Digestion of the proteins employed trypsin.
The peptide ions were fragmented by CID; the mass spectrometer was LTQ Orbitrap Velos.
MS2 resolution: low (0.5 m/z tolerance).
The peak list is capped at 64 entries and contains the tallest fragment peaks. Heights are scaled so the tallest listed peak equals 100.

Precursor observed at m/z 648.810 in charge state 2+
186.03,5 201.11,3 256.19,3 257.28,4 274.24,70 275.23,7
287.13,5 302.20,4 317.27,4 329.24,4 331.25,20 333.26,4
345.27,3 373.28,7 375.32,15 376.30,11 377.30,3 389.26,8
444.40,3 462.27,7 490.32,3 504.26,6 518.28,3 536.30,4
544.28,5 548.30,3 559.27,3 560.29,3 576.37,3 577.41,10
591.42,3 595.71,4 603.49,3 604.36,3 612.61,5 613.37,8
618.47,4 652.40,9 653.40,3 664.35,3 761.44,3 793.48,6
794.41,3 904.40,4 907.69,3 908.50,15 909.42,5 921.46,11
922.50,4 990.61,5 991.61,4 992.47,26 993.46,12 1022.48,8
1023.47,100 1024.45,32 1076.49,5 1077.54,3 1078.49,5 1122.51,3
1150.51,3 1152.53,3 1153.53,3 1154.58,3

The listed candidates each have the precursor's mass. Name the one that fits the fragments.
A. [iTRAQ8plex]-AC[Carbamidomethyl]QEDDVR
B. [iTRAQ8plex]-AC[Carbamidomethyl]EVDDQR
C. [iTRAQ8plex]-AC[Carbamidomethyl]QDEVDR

[iTRAQ8plex]-AC[Carbamidomethyl]QEDDVR, labeled A.

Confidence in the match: high, 99%
Peak assignments: 274.24 is y2, 389.26 is y3, 504.26 is y4, 317.27 is y5++, 761.44 is y6, 921.46 is y7, 376.30 is b1, 536.30 is b2, 664.35 is b3, 793.48 is b4, 908.50 is b5, 1023.47 is b6, 1122.51 is b7, 256.19 is y2-H2O, 257.28 is y2-NH3, 904.40 is y7-NH3, 518.28 is b2-H2O, 377.30 is b1 iso1, 794.41 is b4 iso1, 909.42 is b5 iso1, 922.50 is y7 iso1, 1024.45 is b6 iso1